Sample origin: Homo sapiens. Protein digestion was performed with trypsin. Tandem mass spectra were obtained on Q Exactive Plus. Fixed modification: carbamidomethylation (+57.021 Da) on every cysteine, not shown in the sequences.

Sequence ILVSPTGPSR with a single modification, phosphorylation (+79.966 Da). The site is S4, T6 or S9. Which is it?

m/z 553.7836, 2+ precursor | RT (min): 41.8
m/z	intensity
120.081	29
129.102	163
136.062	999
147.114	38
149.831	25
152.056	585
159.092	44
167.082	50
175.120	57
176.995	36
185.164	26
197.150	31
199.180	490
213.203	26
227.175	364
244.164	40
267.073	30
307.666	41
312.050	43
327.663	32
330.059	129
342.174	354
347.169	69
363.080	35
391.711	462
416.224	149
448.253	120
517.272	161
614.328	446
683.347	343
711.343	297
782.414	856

The modification resides on S4; written in full, ILVS(+79.97)PTGPSR. With the modification on S4 there is a fit to y6(2+) at 307.666, y5 at 517.272 and y6 at 614.328; with it on T6 there is not. There is a fit between y4 at 416.224, y5 at 517.272 and y6 at 614.328 and S4, and none between y4 at 416.224, y5 at 517.272 and y6 at 614.328 and S9.

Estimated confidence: confident, 99%
Fragment matches:
y1 175.120
y4 416.224
y5 517.272
y6 614.328
y6(2+) 307.666
b2 227.175
y3-NH3 342.174
y7-H3PO4 683.347
y8-H3PO4 782.414
y8-H3PO4(2+) 391.711
y9-H3PO4(2+) 448.253
a2 199.180
int(VS(+79.97)) 267.073